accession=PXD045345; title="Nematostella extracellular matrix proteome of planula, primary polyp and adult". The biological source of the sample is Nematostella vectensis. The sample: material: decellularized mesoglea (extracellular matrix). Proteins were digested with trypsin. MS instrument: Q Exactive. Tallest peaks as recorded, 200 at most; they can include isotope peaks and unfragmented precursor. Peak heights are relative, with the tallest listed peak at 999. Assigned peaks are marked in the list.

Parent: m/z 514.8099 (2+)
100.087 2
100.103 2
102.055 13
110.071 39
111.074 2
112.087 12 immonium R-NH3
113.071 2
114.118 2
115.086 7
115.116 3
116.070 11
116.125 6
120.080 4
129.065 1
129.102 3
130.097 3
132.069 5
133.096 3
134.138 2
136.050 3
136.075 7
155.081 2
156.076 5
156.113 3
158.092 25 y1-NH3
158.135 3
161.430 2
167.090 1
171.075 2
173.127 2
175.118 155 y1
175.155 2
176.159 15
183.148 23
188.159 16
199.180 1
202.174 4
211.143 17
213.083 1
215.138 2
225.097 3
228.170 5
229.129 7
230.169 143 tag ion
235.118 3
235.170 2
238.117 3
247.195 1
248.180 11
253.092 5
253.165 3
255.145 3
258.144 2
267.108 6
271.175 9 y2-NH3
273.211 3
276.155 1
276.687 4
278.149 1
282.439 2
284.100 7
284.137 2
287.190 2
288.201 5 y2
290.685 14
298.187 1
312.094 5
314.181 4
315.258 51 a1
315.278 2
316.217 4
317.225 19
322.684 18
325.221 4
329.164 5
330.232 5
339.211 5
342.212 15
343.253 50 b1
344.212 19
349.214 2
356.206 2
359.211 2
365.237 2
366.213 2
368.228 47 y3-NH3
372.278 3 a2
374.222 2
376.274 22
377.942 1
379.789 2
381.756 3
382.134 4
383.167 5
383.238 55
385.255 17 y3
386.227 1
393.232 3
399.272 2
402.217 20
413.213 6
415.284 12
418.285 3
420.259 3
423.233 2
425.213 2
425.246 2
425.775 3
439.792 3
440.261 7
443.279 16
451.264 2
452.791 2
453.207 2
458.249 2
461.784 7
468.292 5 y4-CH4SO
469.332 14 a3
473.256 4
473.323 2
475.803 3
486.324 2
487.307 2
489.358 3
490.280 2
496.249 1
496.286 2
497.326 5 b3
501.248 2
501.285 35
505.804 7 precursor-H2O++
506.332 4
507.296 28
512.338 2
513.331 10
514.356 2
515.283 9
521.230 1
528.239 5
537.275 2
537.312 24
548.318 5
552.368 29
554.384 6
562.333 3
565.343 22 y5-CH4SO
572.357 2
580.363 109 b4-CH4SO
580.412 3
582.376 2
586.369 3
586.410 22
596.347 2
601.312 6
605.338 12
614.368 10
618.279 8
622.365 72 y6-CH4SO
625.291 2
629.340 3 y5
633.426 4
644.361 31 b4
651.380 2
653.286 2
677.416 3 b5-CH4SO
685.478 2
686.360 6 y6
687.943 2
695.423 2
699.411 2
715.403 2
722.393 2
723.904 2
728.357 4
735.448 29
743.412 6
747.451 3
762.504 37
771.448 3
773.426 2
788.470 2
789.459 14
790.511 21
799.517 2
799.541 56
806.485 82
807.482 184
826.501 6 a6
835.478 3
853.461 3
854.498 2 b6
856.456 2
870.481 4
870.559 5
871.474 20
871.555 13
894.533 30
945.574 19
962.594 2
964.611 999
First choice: (+229.16)-LGPM(+15.99)PLR
Certainty: strong, 90%
Molecular formula: C43[13C]4H82N11[15N]O11S | Monoisotopic mass: 1027.6051 Da | Cleavages seen: 6 of 6 | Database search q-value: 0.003 | Source protein: Alpha-2-macroglobulin domain-containing protein (NEMVEDRAFT_v1g129727, A7SSC0) | Residues: 136-142 | Protein's organism: Nematostella vectensis | Residues whose order the peaks leave open: none